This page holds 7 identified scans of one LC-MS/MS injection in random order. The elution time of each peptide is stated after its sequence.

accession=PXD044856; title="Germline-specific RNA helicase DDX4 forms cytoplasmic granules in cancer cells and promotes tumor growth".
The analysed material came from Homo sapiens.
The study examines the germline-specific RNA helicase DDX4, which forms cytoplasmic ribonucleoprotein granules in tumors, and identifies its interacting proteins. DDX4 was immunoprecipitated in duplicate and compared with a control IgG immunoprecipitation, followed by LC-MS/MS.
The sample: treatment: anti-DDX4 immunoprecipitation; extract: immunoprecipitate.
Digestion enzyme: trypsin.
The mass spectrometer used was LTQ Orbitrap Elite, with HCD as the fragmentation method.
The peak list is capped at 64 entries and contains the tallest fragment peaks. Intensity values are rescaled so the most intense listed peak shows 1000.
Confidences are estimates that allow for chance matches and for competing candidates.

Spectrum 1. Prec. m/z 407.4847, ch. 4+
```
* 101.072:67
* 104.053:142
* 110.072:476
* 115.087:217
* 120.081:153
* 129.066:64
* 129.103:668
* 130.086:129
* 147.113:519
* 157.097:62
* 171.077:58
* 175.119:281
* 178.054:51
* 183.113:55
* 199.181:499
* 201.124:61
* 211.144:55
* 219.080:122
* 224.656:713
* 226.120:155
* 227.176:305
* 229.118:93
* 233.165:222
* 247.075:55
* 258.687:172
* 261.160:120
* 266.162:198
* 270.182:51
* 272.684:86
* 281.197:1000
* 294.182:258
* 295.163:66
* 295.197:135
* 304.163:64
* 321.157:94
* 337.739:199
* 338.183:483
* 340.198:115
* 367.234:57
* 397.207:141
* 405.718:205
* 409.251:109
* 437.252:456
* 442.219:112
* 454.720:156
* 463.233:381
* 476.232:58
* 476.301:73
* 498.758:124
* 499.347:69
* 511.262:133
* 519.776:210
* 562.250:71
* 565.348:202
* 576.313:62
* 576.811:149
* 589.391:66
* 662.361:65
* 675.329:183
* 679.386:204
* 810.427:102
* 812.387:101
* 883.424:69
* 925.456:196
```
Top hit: HKPLLIDMNKVYR, 99%
Ions assigned: 338.183 -> y2+, 110.072 -> imm. H, 437.252 -> y3+, 463.233 -> y7++, 175.119 -> y1+, 519.776 -> y8++, 405.718 -> y6++, 679.386 -> y5+, 565.348 -> y4+, 266.162 -> b2+, 925.456 -> y7+, 454.720 -> y7-NH3++, 104.053 -> imm. M, 397.207 -> y6-NH3++, 295.197 -> b5++, 511.262 -> y8-NH3++, 340.198 -> y5++, 409.251 -> b7++, 810.427 -> y6+, 321.157 -> y2-NH3+, 476.301 -> b4+, 589.391 -> b5+, 662.361 -> y5-NH3+, 576.313 -> y9++
Eluted at 18.6 min

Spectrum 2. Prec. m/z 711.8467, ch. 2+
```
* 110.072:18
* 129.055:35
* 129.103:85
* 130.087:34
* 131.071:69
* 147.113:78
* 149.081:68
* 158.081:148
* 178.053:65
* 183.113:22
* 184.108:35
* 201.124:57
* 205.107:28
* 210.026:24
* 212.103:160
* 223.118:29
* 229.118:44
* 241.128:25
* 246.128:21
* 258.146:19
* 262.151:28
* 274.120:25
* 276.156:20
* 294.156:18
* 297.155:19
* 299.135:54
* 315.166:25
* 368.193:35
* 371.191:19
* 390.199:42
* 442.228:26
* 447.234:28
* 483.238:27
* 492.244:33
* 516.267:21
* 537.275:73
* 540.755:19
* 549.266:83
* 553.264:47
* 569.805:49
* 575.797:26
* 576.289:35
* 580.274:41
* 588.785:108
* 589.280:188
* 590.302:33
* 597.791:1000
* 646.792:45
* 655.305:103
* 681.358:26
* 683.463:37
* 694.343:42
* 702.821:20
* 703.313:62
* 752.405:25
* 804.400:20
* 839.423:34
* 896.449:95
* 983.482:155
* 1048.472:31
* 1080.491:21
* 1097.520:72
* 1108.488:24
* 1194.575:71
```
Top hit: IDPNSGGTKYNEK, 99%
Ions assigned: 597.791 -> y11++, 589.280 -> y11-NH3++, 212.103 -> int. PN, 983.482 -> y9+, 588.785 -> y11-H2O++, 655.305 -> y12++, 896.449 -> y8+, 129.103 -> y1-H2O+, 549.266 -> y10++, 147.113 -> y1+, 1097.520 -> y10+, 1194.575 -> y11+, 201.124 -> a2+, 299.135 -> int. PNS, 553.264 -> y4+, 646.792 -> y12-NH3++, 229.118 -> b2+, 390.199 -> y3+, 184.108 -> int. PN-CO, 130.087 -> y1-NH3+, 839.423 -> y7+, 492.244 -> y9++, 483.238 -> y9-H2O++, 681.358 -> y5+, 1080.491 -> y10-NH3+, 276.156 -> y2+, 540.755 -> y10-NH3++, 258.146 -> y2-H2O+
Eluted at 9.9 min

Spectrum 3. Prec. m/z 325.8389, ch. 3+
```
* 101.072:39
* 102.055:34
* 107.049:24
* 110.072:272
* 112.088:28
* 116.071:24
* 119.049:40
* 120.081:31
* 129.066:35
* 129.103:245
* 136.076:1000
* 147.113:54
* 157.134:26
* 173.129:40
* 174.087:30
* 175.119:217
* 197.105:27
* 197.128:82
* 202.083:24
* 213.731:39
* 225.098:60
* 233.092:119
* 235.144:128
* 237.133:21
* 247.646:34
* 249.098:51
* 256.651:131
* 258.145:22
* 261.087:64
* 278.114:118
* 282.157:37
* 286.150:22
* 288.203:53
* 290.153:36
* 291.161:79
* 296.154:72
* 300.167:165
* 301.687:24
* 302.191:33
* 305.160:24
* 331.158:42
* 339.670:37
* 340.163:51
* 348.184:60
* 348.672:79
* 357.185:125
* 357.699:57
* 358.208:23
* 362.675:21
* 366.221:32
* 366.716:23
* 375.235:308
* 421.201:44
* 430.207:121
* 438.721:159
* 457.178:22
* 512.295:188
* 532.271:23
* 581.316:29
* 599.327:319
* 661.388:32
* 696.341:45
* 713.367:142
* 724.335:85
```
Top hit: VYNSHSLR, 99%
Ions assigned: 136.076 -> imm. Y, 599.327 -> y5+, 375.235 -> y3+, 110.072 -> imm. H, 175.119 -> y1+, 512.295 -> y4+, 300.167 -> y5++, 438.721 -> y7++, 713.367 -> y6+, 256.651 -> y4++, 235.144 -> a2+, 357.185 -> y6++, 430.207 -> y7-NH3++, 278.114 -> int. YN, 291.161 -> y5-H2O++, 348.672 -> y6-NH3++, 225.098 -> int. SH, 348.184 -> y6-H2O++, 288.203 -> y2+, 696.341 -> y6-NH3+, 247.646 -> y4-H2O++, 174.087 -> int. NS-CO, 581.316 -> y5-H2O+, 112.088 -> imm. R-NH3, 197.105 -> int. SH-CO, 202.083 -> int. NS, 358.208 -> y3-NH3+
Eluted at 9.8 min

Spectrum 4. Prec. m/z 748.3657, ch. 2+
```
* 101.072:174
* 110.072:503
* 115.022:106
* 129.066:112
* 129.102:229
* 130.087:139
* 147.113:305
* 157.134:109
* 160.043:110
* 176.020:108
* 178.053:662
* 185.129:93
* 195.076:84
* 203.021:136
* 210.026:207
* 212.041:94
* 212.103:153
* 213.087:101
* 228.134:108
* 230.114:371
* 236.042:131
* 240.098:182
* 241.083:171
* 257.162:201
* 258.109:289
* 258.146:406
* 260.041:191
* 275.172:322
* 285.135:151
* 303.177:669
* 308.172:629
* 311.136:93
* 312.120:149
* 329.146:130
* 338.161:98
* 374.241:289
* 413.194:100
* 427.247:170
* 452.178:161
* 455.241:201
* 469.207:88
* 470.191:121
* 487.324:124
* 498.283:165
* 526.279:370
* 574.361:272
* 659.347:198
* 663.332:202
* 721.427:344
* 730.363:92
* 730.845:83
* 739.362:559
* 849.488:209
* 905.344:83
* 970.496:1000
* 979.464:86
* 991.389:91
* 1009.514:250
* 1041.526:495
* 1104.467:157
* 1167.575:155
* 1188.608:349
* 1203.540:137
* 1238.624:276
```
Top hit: QEAGTC[Carbamidomethyl]QFSLVQK, 99%
Ions assigned: 739.362 -> precursor-H2O++, 258.146 -> y2-NH3+, 230.114 -> a2+, 721.427 -> y6+, 275.172 -> y2+, 147.113 -> y1+, 374.241 -> y3+, 258.109 -> b2+, 1238.624 -> y11+, 574.361 -> y5+, 1009.514 -> y8+, 129.102 -> y1-H2O+, 849.488 -> y7+, 257.162 -> y2-H2O+, 240.098 -> b2-H2O+, 101.072 -> a1+, 241.083 -> b2-NH3+, 1167.575 -> y10+, 312.120 -> b3-NH3+, 130.087 -> y1-NH3+, 1203.540 -> b11-H2O+, 329.146 -> b3+, 487.324 -> y4+, 470.191 -> b5-NH3+, 129.066 -> int. AG, 228.134 -> int. VQ, 311.136 -> b3-H2O+, 991.389 -> b9-H2O+, 469.207 -> b5-H2O+, 905.344 -> b8-NH3+
Probably co-isolated: LGHFAPVDAVADQR, 2+, precursor 748.39. Ions: 303.177 -> y2+, 308.172 -> b3+, 455.241 -> b4+, 526.279 -> b5+, 659.347 -> y6+, 970.496 -> y9+, 1188.608 -> y11+
Eluted at 20.1 min

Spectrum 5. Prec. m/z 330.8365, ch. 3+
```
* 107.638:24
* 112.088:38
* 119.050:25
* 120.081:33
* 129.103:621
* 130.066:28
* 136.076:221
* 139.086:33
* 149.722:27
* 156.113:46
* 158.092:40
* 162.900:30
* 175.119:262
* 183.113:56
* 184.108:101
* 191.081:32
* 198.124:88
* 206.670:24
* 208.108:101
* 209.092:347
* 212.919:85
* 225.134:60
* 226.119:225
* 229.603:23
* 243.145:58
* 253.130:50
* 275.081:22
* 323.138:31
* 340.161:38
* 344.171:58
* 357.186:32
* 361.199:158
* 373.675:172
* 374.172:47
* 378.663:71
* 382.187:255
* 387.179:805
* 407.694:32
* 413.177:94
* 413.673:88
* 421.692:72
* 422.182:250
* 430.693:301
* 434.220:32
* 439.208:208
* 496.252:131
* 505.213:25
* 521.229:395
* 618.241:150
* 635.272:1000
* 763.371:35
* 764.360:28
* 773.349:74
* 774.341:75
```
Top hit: INKNC[Carbamidomethyl]WR, 99%
Ions assigned: 635.272 -> y4+, 521.229 -> y3+, 430.693 -> y6-NH3++, 175.119 -> y1+, 382.187 -> y5++, 439.208 -> y6++, 373.675 -> y5-NH3++, 361.199 -> y2+, 618.241 -> y4-NH3+, 344.171 -> y2-NH3+, 243.145 -> int. NK, 158.092 -> y1-NH3+, 112.088 -> imm. R-NH3, 763.371 -> y5+, 357.186 -> int. NKN, 275.081 -> int. NC[Carbamidomethyl]
Eluted at 10.5 min

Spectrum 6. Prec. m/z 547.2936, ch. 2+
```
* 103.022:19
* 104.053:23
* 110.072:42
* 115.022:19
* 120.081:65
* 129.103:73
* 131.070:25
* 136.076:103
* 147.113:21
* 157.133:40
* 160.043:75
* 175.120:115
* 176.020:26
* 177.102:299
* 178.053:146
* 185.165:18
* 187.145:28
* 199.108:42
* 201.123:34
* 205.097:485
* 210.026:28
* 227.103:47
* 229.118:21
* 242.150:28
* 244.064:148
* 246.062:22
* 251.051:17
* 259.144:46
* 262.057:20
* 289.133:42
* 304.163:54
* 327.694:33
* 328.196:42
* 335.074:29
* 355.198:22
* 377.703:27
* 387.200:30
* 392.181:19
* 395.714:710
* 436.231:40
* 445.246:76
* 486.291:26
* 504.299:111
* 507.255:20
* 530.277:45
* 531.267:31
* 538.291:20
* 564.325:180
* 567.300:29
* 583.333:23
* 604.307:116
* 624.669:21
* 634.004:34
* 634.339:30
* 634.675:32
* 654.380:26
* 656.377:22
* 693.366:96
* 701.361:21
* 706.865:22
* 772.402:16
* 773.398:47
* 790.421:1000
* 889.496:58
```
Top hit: GFVPEKNFR, 99%
Ions assigned: 790.421 -> y6+, 395.714 -> y6++, 205.097 -> b2+, 177.102 -> a2+, 564.325 -> y4+, 175.120 -> y1+, 693.366 -> y5+, 445.246 -> y7++, 120.081 -> imm. F, 889.496 -> y7+, 304.163 -> b3+, 773.398 -> y6-NH3+, 227.103 -> int. PE, 199.108 -> int. PE-CO, 436.231 -> y3+, 387.200 -> y6-NH3++, 377.703 -> b7-H2O++, 355.198 -> int. PEK, 538.291 -> precursor-H2O++, 772.402 -> b7+
Eluted at 16.4 min

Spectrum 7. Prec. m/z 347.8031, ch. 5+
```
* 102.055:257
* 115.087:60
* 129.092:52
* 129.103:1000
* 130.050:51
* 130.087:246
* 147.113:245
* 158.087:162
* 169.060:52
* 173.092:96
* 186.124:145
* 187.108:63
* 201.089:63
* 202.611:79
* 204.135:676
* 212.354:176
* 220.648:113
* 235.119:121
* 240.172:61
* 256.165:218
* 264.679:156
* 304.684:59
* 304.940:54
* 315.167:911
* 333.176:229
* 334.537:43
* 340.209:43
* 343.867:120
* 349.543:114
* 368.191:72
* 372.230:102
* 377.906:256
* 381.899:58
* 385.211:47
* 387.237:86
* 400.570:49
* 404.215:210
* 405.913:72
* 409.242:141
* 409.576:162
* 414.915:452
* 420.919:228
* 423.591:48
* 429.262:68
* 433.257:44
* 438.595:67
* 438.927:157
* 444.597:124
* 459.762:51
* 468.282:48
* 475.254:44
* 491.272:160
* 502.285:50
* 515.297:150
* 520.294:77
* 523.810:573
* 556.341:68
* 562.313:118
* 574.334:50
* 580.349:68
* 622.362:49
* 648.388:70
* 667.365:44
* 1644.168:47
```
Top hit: KKEVAGAKPHITAAEGK, 99%
Ions assigned: 129.103 -> b2++, 315.167 -> y3-H2O+, 204.135 -> y2+, 523.810 -> b10++, 102.055 -> imm. E, 130.087 -> y1-NH3+, 147.113 -> y1+, 333.176 -> y3+, 420.919 -> b12+++, 404.215 -> y4+, 158.087 -> y3-H2O++, 515.297 -> b10-NH3++, 186.124 -> y2-H2O+, 444.597 -> b13+++, 235.119 -> int. PH, 349.543 -> b10+++, 173.092 -> int. TA, 387.237 -> b11+++, 202.611 -> y4++, 556.341 -> b5+, 580.349 -> b11++, 187.108 -> y2-NH3+, 201.089 -> int. AE, 240.172 -> b2-NH3+, 622.362 -> b12-NH3++, 468.282 -> b14+++, 475.254 -> y5+
Eluted at 8.4 min